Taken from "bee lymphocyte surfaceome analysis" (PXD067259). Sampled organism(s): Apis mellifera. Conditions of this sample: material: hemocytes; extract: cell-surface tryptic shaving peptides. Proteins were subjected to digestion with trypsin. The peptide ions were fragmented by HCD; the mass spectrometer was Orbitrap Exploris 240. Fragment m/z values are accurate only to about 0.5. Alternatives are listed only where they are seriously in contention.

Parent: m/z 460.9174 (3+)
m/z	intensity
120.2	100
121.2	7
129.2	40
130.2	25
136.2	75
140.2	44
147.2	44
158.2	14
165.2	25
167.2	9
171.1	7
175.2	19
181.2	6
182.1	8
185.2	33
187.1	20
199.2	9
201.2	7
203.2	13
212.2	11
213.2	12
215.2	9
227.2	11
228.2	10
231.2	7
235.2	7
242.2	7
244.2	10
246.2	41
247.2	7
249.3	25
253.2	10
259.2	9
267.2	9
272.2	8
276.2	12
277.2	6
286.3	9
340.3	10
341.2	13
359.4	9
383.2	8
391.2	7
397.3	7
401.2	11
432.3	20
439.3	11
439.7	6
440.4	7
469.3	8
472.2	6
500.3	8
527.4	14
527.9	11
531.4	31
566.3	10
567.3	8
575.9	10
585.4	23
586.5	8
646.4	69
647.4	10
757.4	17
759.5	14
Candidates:
#1 ETPPNEKPEIVK - very high, 99%
Modified residues: none; Monoisotopic mass: 1379.7296 Da; Precursor error: +0.5 ppm; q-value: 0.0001; From protein: 40S ribosomal protein S15 (551644, A0A7M7TFW1); Protein's organism: Apis mellifera
Peak labels: [(129.2, "y1-H2O"), (147.2, "y1"), (203.2, "a2"), (213.2, "b2-H2O or b4++"), (231.2, "b2"), (246.2, "y2"), (341.2, "y3-H2O"), (359.4, "y3"), (397.3, "a4"), (527.4, "y9++"), (575.9, "y10++"), (585.4, "y5"), (586.5, "y5 isotope")]